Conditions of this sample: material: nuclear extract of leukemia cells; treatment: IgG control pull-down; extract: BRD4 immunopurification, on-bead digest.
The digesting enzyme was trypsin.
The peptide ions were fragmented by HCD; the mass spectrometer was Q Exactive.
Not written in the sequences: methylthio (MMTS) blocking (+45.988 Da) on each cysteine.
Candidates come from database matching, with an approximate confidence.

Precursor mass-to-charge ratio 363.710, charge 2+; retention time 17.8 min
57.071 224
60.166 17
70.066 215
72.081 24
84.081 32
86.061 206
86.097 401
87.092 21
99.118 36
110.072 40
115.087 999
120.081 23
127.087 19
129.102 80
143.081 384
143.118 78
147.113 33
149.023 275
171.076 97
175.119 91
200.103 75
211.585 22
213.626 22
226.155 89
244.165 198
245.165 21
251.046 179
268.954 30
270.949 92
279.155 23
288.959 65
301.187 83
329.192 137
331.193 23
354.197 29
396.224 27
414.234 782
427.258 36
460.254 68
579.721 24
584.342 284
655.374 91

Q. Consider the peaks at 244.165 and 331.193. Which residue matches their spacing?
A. The match is serine (S): gap 87.028, residue mass 87.032.

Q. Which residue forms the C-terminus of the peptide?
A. Lysine, written K.

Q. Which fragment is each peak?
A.
- 147.11: y1
- 244.17: y2
- 331.19: y3
- 584.34: y6
- 655.37: y7
- 143.08: b2
- 396.22: b5
- 129.10: y1-H2O
- 226.16: y2-H2O
- 115.09: a2
- 70.07: immonium P
- 72.08: immonium V
- 84.08: immonium K-NH3

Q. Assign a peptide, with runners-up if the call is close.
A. {"AAPGVSPK": 0.98}

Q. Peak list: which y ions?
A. y1, y2, y3, y6 and y7.